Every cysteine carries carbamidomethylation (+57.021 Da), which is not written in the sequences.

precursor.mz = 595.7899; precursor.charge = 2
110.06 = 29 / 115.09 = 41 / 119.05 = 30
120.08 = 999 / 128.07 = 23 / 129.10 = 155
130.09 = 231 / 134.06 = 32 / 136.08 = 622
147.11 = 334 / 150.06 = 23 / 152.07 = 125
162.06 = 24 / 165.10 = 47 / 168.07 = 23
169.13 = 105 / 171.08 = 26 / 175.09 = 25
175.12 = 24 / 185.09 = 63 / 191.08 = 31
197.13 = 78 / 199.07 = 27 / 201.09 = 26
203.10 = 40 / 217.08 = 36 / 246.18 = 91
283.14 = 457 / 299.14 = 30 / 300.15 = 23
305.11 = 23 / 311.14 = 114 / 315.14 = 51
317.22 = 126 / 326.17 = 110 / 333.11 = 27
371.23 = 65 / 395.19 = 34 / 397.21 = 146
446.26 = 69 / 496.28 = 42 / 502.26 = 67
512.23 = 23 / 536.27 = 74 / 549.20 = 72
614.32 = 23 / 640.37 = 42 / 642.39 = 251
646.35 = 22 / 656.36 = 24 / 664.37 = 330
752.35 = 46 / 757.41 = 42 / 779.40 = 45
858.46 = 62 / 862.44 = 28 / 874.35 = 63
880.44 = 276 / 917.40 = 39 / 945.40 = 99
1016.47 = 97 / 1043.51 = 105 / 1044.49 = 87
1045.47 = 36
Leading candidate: FYTDPVEAVK + a sodium ion in place of a proton (+21.982 Da) (site open)
Est. probability: 0.90
Species: Homo sapiens; Precursor neutral mass: 1189.565 Da
Fragment ions: immonium F 120.08, immonium Y 136.08, a2 283.14, y1 147.11, y8 880.44, y6 642.39, y1-NH3 130.09, y1-H2O 129.10, PVEA internal 397.21, y3 317.22, b2 311.14, PVE internal 326.17, y9 1043.51, PV-CO internal 169.13, b8 945.40, y2 246.18, PV internal 197.13, b4 549.20, y4 446.26, y7 779.40, PVEAV internal 496.28, a8 917.40, y8-H2O 862.44, EA internal 201.09, VEA internal 300.15

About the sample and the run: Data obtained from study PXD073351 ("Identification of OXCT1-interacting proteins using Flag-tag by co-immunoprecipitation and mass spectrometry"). The material is from Homo sapiens. Sample details: strain: Huh7; material: cells; extract: Flag immunoprecipitate, in-gel trypsin digest. Digestion protease: trypsin. MS instrument: Q Exactive HF-X | fragmentation: HCD.